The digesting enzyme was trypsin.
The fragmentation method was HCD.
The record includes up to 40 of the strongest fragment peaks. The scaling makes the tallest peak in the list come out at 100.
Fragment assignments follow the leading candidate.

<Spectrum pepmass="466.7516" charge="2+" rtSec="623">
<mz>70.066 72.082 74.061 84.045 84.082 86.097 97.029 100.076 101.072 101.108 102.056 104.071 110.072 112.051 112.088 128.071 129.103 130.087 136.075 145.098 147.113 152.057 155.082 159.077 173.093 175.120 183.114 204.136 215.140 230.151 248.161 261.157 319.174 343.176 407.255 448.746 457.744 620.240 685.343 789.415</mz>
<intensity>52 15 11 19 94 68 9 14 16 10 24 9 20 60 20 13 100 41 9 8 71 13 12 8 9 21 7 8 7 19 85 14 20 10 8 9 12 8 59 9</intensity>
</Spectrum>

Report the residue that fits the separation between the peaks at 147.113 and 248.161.
With a residue mass of 101.048, threonine (T) matches the gap of 101.048.

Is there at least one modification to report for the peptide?
Negative.

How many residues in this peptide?
7 residues.

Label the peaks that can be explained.
147.113 is y1 | 248.161 is y2 | 407.255 is b3 | 685.343 is b5 | 343.176 is b5++ | 129.103 is y1-H2O | 130.087 is y1-NH3 | 230.151 is y2-H2O | 457.744 is precursor-H2O++ | 74.061 is imm. T | 84.082 is imm. K-NH3 | 86.097 is imm. L/I | 101.108 is imm. K | 110.072 is imm. H | 112.088 is imm. R-NH3 | 136.075 is imm. Y

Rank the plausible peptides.
RHIYDTK
Est. probability: 95%

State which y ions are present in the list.
y1 and y2.

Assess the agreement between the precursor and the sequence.
The calculated m/z equals 466.7511; accordingly, the error equals +1.2 ppm.

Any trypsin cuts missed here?
The peptide has 1, after R1.

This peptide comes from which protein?
Calponin-2 (CNN2, Q99439), residues 228 to 234.